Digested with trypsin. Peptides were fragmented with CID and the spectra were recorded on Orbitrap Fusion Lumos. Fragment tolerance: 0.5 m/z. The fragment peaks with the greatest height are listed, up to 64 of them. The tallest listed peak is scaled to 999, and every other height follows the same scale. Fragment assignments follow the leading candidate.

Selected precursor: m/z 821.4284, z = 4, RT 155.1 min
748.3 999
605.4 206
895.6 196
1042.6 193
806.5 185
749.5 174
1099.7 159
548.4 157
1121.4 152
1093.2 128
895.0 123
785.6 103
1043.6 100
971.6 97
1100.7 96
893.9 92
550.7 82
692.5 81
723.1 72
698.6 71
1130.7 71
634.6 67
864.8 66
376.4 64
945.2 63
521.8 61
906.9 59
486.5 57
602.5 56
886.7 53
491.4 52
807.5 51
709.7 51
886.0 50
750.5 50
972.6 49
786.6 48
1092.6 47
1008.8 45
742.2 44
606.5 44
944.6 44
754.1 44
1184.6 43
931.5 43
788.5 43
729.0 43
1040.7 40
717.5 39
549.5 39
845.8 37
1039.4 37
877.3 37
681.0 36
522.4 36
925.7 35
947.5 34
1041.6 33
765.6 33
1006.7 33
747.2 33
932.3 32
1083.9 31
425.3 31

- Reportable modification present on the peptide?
  Yes. On the peptide: a TMT 6/10/11-plex tag on the N-terminus and a TMT 6/10/11-plex tag on K30.

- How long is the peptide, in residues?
  30 amino acid residues.

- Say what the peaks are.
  [(376.4, "y1 +K(+229.16)"), (491.4, "y2 +D"), (548.4, "y3 +G"), (605.4, "y4 +G"), (692.5, "y5 +S"), (749.5, "y6 +G"), (806.5, "y7 +G"), (1006.7, "y9 +TV"), (717.5, "y14++"), (895.0, "y17++ +PEE"), (944.6, "y18++ +V"), (1008.8, "y19++ +Q"), (1092.6, "y21++ +PA"), (1121.4, "y22++ +G"), (785.6, "b6"), (971.6, "b7 +W"), (1042.6, "b8 +A"), (1099.7, "b9 +G"), (550.7, "b9++"), (748.3, "b13++"), (788.5, "y7-H2O"), (549.5, "y3 M+1"), (606.5, "y4 M+1"), (750.5, "y6 M+1"), (786.6, "b6 M+1"), (807.5, "y7 M+1"), (972.6, "b7 M+1"), (1043.6, "b8 M+1"), (1100.7, "b9 M+1")]

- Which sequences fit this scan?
  - (+229.16)-NGVVDAWAGPAQVPEEGAVTVTVGGSGGDK(+229.16), probability 0.99

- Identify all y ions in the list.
  y1, y2, y3, y4, y5, y6, y7, y9, y14, y17, y18, y19, y21 and y22.